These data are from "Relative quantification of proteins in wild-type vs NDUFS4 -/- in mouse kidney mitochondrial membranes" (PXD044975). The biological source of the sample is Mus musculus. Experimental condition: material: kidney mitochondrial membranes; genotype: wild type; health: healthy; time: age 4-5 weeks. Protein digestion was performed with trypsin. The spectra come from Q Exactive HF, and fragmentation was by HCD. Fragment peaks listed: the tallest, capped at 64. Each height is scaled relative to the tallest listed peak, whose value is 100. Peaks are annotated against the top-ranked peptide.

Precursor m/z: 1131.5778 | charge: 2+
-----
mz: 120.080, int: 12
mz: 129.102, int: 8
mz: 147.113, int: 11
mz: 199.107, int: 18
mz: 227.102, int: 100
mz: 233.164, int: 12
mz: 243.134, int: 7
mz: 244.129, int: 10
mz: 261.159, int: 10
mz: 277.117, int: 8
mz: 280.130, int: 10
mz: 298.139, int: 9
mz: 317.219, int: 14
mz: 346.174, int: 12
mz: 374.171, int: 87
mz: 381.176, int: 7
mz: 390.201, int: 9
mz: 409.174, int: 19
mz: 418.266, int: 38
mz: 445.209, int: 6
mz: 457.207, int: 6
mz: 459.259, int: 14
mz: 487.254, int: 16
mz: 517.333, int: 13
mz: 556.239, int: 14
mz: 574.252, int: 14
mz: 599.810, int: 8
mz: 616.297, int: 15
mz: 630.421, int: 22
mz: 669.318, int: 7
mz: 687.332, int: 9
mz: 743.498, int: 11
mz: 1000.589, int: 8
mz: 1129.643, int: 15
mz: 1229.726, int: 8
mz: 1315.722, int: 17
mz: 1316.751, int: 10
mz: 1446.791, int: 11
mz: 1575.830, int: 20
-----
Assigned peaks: 147.113: y1, 317.219: y3, 418.266: y4, 517.333: y5, 630.421: y6, 743.498: y7, 1000.589: y9, 1129.643: y10, 1446.791: y13, 1575.830: y14, 298.139: b3, 574.252: b5, 687.332: b6, 129.102: y1-H2O, 280.130: b3-H2O, 409.174: b4-H2O, 556.239: b5-H2O, 669.318: b6-H2O, 199.107: internal PE-CO, 227.102: internal PE, 233.164: internal FI-CO, 243.134: internal IE, 261.159: internal FI, 277.117: internal EF, 374.171: internal PEF, 390.201: internal EFI, 445.209: internal APEF, 487.254: internal PEFI, 616.297: internal PEFIE, 120.080: immonium F
Potential peptides: {"EAPEFIEMSVEQEILVTGIK": 0.99}
Modifications: none; Monoisotopic mass: 2261.1501 Da; Mass error: -4.0 ppm; Share of listed intensity explained: 86%; Cleavages seen: 12 of 19; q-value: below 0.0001; Protein: ATP synthase F(1) complex catalytic subunit beta, mitochondrial (Atp5f1b, P56480); Location: 169-188; Precursor neutral mass: 2261.141 Da; Cleavage: one end was not made by the enzyme; Stretches of unproven order: E1-P3, E4-F5, M8-V10, Q12-E13, G18-I19